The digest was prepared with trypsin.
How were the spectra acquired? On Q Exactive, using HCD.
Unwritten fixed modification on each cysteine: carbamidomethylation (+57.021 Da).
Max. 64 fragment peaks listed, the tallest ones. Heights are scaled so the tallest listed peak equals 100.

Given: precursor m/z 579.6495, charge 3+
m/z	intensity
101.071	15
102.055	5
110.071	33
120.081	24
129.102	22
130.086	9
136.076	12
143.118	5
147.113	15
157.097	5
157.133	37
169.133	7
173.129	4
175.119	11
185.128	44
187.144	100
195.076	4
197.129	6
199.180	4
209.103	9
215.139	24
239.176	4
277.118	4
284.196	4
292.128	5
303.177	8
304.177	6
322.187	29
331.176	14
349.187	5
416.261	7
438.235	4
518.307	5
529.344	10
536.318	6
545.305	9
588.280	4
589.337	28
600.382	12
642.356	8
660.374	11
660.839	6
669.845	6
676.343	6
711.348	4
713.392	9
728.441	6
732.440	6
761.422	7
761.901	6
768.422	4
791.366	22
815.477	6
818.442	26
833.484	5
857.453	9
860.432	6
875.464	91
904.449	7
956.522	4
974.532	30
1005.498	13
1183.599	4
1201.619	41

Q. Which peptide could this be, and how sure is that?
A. TLLAHPVTLGEQQW[Oxidation]K
Match confidence: highly likely, 90%
Could also be: none found

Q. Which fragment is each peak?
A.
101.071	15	imm Q
102.055	5	imm E
110.071	33	imm H
120.081	24	n/a
129.102	22	y_1-H2O
130.086	9	y_1-NH3
136.076	12	n/a
143.118	5	n/a
147.113	15	y_1
157.097	5	n/a
157.133	37	n/a
169.133	7	n/a
173.129	4	n/a
175.119	11	n/a
185.128	44	n/a
187.144	100	a_2
195.076	4	n/a
197.129	6	b_2-H2O
199.180	4	n/a
209.103	9	n/a
215.139	24	b_2
239.176	4	n/a
277.118	4	n/a
284.196	4	n/a
292.128	5	n/a
303.177	8	n/a
304.177	6	n/a
322.187	29	internal LAH
331.176	14	y_2-H2O
349.187	5	y_2
416.261	7	n/a
438.235	4	n/a
518.307	5	b_5-H2O
529.344	10	n/a
536.318	6	b_5
545.305	9	n/a
588.280	4	y_4-NH3
589.337	28	n/a
600.382	12	n/a
642.356	8	n/a
660.374	11	n/a
660.839	6	y_11-H2O²⁺
669.845	6	y_11²⁺
676.343	6	n/a
711.348	4	n/a
713.392	9	n/a
728.441	6	n/a
732.440	6	b_7
761.422	7	n/a
761.901	6	y_13²⁺
768.422	4	n/a
791.366	22	y_6
815.477	6	b_8-H2O
818.442	26	y_14²⁺
833.484	5	b_8
857.453	9	n/a
860.432	6	n/a
875.464	91	n/a
904.449	7	y_7
956.522	4	n/a
974.532	30	n/a
1005.498	13	y_8
1183.599	4	y_10-H2O
1201.619	41	y_10